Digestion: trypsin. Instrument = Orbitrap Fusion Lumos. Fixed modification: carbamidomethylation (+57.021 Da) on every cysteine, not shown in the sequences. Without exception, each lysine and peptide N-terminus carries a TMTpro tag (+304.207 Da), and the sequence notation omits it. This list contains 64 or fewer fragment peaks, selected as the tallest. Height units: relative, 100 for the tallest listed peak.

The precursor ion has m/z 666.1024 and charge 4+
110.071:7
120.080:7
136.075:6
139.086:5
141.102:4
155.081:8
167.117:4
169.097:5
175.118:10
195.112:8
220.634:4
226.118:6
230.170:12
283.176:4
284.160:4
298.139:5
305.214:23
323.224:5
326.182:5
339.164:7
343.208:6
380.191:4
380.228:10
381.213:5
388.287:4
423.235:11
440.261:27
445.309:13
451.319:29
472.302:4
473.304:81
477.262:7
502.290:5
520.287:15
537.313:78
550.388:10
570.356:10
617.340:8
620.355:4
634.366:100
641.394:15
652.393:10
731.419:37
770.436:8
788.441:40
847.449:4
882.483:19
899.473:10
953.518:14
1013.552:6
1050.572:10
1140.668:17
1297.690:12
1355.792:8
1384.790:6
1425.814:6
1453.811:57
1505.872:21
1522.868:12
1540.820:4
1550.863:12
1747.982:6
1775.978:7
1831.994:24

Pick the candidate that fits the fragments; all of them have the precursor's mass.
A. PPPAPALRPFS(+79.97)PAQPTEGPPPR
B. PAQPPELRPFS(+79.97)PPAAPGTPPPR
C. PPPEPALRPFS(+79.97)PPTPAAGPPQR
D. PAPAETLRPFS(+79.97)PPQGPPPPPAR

Answer: D

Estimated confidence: almost certain
Ions assigned:
  175.118 y1
  343.208 y3
  440.261 y4
  220.634 y4^2+
  537.313 y5
  634.366 y6
  731.419 y7
  788.441 y8
  1013.552 y10
  473.304 b2
  570.356 b3
  641.394 b4
  770.436 b5
  1140.668 b8
  1384.790 b10
  326.182 y3-17
  423.235 y4-17
  520.287 y5-17
  617.340 y6-17
  899.473 y9-17
  1453.811 b11-98
  1550.863 b12-98
  1775.978 b14-98
  445.309 a2
  141.102 int. AP-28
  155.081 int. GP
  167.117 int. PP-28
  169.097 int. AP
  195.112 int. PP
  226.118 int. PQ
  298.139 int. PAE
  380.191 int. PPQG
  120.080 Imm-F
  305.214 whole tag